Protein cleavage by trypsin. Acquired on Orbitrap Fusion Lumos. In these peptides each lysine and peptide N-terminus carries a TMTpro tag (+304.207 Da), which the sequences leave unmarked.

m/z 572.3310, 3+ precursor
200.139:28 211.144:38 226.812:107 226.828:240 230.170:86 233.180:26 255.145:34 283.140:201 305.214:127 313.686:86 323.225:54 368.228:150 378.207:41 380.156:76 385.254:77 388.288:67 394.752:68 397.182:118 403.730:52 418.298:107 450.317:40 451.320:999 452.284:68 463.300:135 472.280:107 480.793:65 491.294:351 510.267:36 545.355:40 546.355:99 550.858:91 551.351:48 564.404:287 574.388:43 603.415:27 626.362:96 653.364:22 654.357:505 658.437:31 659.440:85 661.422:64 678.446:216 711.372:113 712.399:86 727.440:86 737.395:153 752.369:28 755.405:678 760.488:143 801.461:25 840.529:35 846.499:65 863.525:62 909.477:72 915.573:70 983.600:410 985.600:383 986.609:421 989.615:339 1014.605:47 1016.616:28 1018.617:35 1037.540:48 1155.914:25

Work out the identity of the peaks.
  451.320 y1
  564.404 y2
  678.446 y3
  863.525 y5
  480.793 y6^2+
  491.294 b1
  654.357 b2
  755.405 b3
  909.477 b5
  1037.540 b6
  661.422 y3-NH3
  846.499 y5-NH3
  472.280 y6-NH3^2+
  737.395 b3-H2O
  463.300 a1
  626.362 a2
  283.140 internal PGQ
  397.182 internal PGQN
  510.267 internal PGQNI
  305.214 whole tag

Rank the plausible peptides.
1. WYTPGQNIK: near certain

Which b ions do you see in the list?
b1, b2, b3, b5 and b6.

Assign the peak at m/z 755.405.
What appears at m/z 755.405 is b3, namely the first 3 residues (WYT), charge 1+.